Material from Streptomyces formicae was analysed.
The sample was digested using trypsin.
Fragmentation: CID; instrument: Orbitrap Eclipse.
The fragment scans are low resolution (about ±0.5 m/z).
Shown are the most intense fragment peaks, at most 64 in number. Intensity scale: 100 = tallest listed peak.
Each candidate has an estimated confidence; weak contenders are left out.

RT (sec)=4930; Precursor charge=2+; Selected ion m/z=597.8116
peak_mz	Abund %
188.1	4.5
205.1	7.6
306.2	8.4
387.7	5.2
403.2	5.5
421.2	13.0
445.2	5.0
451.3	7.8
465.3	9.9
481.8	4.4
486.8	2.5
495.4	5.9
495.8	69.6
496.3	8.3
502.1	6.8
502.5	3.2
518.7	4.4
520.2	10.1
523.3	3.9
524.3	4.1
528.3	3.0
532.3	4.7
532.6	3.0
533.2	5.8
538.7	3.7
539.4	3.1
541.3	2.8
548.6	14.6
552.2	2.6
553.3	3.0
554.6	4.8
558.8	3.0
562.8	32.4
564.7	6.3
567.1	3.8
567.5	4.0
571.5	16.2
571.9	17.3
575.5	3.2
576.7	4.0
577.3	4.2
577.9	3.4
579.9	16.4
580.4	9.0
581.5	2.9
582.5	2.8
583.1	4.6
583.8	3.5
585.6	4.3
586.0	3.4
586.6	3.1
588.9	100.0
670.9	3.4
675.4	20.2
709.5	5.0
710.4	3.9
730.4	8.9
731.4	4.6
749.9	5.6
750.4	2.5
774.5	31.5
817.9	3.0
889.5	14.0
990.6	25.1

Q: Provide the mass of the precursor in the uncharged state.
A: Result 1193.609 Da; calc: (m/z − 1.00728) × 2.

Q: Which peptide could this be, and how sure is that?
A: (+304.21)-C(+57.02)PIVDTW
Posterior probability: 99%

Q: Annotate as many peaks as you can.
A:
- 205.1: y(1)
- 306.2: y(2)
- 421.2: y(3)
- 520.2: y(4)
- 730.4: y(6)
- 465.3: b(1)
- 675.4: b(3)
- 774.5: b(4)
- 889.5: b(5)
- 990.6: b(6)
- 403.2: y(3)-H2O
- 588.9: parent-H2O²⁺
- 731.4: y(6) 13C